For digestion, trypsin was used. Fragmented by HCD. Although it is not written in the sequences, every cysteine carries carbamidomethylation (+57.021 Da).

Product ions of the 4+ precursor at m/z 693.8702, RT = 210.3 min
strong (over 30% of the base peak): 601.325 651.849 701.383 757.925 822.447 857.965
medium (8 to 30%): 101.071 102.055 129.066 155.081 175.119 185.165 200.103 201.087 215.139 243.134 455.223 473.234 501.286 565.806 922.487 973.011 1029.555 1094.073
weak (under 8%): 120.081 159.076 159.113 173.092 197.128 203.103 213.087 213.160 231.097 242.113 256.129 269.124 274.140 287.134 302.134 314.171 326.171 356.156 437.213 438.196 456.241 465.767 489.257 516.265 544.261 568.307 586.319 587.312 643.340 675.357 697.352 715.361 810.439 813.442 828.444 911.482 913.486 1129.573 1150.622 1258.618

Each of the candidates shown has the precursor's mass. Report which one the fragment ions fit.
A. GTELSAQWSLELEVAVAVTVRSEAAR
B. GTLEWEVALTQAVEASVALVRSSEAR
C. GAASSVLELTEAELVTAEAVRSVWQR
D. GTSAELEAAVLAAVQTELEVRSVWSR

GAASSVLELTEAELVTAEAVRSVWQR, option C.

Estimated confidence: near certain, 99%
Peaks accounted for:
- 101.07: a2
- 102.06: imm. E
- 129.07: b2
- 155.08: internal TA-H2O
- 159.08: internal AS
- 173.09: internal TA
- 175.12: y1
- 185.17: internal VL-CO
- 197.13: internal LT-H2O
- 200.10: b3
- 201.09: internal EA
- 203.10: internal TE-CO
- 213.09: internal TE-H2O
- 213.16: internal VL
- 215.14: internal LT
- 231.10: internal TE
- 243.13: internal LE
- 256.13: internal SSV-H2O
- 269.12: b4-H2O
- 274.14: internal SSV
- 287.13: b4
- 302.13: internal TEA
- 314.17: internal AEL
- 356.16: b5-H2O
- 455.22: b6-H2O
- 465.77: y7 2+
- 473.23: b6
- 489.26: y3
- 501.29: y8 2+
- 565.81: y9 2+
- 568.31: b7-H2O
- 586.32: b7
- 601.33: y10 2+
- 643.34: y11-NH3 2+
- 651.85: y11 2+
- 675.36: y5
- 697.35: b8-H2O
- 701.38: y12 2+
- 715.36: b8
- 757.93: y13 2+
- 810.44: b9-H2O
- 813.44: y6-H2O
- 822.45: y14 2+
- 828.44: b9
- 857.97: y15 2+
- 911.48: b10-H2O
- 922.49: y16 2+
- 973.01: y17 2+
- 1029.56: y18 2+
- 1094.07: y19 2+
- 1129.57: b12
- 1150.62: y20 2+
- 1258.62: b13